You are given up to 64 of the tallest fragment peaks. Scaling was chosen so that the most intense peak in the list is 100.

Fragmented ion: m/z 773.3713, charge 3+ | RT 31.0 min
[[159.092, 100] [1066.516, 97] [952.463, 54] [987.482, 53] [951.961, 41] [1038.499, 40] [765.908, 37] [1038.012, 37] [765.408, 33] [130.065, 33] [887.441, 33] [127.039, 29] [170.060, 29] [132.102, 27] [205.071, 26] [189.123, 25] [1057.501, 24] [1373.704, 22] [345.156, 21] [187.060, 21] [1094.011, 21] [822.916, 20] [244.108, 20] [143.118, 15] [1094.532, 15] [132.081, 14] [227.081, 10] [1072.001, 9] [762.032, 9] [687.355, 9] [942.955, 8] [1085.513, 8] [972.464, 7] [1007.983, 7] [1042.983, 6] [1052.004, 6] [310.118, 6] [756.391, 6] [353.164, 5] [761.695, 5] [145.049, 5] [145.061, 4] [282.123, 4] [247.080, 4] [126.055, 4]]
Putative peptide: WGTAEEDRPPSLSTRGGASSSGL
P(correct): 0.90
Modifications: none; Elemental formula: C96H152N30O37; Calculated mass: 2317.0935 Da; Mass error: -0.6 ppm; Explained intensity: 68%; Bonds covered: 10 of 22; Protein match: Alpha-1,2-mannosidase family protein, putative (AFUA_1G10790, Q4WT26); Observed mass: 2317.092 Da; Termini: one end was not made by the enzyme; Stretches of unproven order: P9-S21
Peak identities:
- 132.102: y1+
- 189.123: y2+
- 1373.704: y15+
- 687.355: y15++
- 765.408: y16++
- 822.916: y17++
- 887.441: y18++
- 951.961: y19++
- 987.482: y20++
- 1038.012: y21++
- 1066.516: y22++
- 244.108: b2+
- 345.156: b3+
- 1094.011: b22++
- 942.955: y19-H2O++
- 1057.501: y22-H2O++
- 145.061: internal SG
- 159.092: immonium W
- 765.908: y16++ isotope
- 952.463: y19++ isotope

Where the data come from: The study profiles surface-exposed and secreted proteins of allergenic fungal conidia by trypsin shaving, comparing the Aspergillus fumigatus surface proteome across growth temperatures and germination stages, and extends the comparison to Alternaria alternata, Penicillium rubens and Cladosporium herbarum. The sample: material: resting conidia. Digest: trypsin. MS used: Q Exactive.